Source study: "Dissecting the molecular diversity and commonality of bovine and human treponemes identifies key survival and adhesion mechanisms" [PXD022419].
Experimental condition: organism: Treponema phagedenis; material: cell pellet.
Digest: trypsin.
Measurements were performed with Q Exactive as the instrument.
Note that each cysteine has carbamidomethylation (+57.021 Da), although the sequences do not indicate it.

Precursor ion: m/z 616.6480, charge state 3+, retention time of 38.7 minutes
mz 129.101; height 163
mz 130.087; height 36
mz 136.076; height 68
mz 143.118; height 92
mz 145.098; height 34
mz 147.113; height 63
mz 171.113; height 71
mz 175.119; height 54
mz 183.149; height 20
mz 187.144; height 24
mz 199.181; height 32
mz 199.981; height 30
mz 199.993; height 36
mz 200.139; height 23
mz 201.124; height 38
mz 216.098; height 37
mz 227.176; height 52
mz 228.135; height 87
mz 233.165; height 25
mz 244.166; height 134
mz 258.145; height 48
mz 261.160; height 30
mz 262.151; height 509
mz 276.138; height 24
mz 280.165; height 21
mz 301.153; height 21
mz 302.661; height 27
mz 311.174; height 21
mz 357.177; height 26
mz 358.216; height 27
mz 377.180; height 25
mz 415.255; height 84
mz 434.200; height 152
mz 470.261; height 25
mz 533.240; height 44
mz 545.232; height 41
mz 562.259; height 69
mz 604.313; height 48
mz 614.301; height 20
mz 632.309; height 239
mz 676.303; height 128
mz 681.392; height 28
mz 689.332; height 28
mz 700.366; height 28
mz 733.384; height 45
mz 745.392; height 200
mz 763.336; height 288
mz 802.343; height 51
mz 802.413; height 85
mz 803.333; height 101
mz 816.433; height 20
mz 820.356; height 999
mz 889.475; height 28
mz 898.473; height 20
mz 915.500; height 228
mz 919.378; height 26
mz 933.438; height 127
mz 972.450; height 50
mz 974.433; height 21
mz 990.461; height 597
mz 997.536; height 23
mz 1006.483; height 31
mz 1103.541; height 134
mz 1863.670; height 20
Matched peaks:
143.12  LG-CO internal
171.11  LG internal
175.12  y1
199.18  LL-CO internal
200.14  QV-CO internal
227.18  LL internal
228.14  QV internal
258.15  KE internal
262.15  y2
276.14  b2
357.18  EQV internal
377.18  y3
434.20  y4
470.26  EQVL internal
533.24  b4
545.23  y5-NH3
562.26  y5
604.31  a5
614.30  b5-H2O
632.31  b5
676.30  y6
681.39  b6-CH4SO
745.39  b6
763.34  y7
802.34  y8-H2O
803.33  y8-NH3
820.36  y8
898.47  b8-NH3
915.50  b8
933.44  y9
972.45  y10-H2O
990.46  y10
1103.54  y11
Match: M(+15.99)KEQVLLGLGSNQGDSR
P(correct): 99%
PTMs: oxidation on M1 | Chemical formula: C75H130N24O28S | Precursor mass error: +0.8 ppm | Bonds covered: 14 of 16 | Observed mass: 1846.922 Da | Order not shown by the fragments: M1-K2, E3-Q4